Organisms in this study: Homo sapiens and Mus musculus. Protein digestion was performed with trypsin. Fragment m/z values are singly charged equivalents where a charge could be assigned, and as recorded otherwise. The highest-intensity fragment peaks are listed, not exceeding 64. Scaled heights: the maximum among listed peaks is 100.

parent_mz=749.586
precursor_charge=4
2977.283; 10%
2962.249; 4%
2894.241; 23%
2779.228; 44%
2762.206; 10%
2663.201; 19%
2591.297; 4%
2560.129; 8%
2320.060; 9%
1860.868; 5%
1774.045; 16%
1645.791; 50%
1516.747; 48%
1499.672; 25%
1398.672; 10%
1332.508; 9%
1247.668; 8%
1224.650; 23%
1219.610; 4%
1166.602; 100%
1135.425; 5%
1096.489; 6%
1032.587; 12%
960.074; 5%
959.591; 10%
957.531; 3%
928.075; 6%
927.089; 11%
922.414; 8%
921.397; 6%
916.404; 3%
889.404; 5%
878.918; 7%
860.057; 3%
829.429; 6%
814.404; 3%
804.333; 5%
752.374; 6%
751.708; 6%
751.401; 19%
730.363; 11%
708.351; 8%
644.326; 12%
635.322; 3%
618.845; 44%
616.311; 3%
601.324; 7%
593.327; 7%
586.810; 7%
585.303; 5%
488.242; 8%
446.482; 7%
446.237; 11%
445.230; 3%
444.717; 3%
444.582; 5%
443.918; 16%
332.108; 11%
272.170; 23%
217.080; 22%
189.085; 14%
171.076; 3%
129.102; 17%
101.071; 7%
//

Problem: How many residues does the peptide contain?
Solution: The peptide has 26 residues.

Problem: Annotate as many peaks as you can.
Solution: 101.071: imm(Q); 189.085: a2; 217.080: b2; 272.170: y2; 332.108: b3; 488.242: y4; 586.810: y10^2; 601.324: y5; 635.322: y11-H2O^2; 644.326: y11^2; 708.351: y12^2; 730.363: y6; 804.333: b7; 814.404: y14-H2O^2; 829.429: y7; 878.918: y15-NH3^2; 922.414: y16-NH3^2; 927.089: y24^3; 957.531: y8; 1096.489: y19^2; 1135.425: b10; 1332.508: b12-H2O; 1398.672: y12-NH3; 1516.747: y13; 1645.791: y14; 1860.868: y16; 2320.060: y20; 2560.129: y22-NH3; 2762.206: y24-NH3; 2779.228: y24; 2894.241: y25

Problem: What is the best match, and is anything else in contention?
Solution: TDDSQEKTDDSQETQDSQKVELSEPR (high)